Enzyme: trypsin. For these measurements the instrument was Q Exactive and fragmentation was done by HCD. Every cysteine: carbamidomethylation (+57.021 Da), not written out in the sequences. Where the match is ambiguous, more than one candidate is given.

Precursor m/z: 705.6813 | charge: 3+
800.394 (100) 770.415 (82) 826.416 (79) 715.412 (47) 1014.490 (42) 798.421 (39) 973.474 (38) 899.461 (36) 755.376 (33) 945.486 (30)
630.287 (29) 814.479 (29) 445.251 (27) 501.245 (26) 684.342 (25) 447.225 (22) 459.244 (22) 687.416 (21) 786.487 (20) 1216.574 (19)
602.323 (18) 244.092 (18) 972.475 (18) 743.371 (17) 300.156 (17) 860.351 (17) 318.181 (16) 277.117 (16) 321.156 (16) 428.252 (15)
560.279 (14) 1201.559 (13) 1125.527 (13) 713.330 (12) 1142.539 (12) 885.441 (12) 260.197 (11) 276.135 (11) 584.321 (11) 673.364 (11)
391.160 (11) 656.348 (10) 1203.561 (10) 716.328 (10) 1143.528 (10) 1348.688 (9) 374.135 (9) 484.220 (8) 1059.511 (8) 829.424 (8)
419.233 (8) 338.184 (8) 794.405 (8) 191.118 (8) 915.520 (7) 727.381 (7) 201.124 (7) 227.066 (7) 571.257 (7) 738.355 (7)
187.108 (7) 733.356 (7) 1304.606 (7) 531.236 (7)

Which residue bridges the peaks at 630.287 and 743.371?
The separation is 113.084, consistent with leucine or isoleucine (L/I) at residue mass 113.084.

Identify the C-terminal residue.
The residue is arginine (R).

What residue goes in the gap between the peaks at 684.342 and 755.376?
The two peaks differ by 71.034; this matches alanine (A), residue mass 71.037.

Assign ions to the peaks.
244.09  int. NE
276.14  int. FQ
300.16  int. GIE
321.16  y2-NH3
338.18  y2
391.16  int. FQD
484.22  y3-NH3
501.25  y3
630.29  y4
656.35  a6
684.34  b6
727.38  a7
738.36  b7-NH3
743.37  y5
755.38  b7
798.42  a8
800.39  y6
826.42  b8
899.46  y7
1014.49  y8
1125.53  y9-NH3
1142.54  y9
1216.57  b11

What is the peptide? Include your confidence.
LGNRNEAAFQDVGIEYYR
How sure: 99%
Not ruled out: none

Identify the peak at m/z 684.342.
Peak m/z 684.342 -> b6: the first 6 residues (LGNRNE), charge 1+.

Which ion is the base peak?
The peak at m/z 800.394 is assigned to y6, which represents the last 6 residues (GIEYYR), charge 1+.

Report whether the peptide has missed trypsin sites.
Missed cleavages: 1; C-terminal to R4.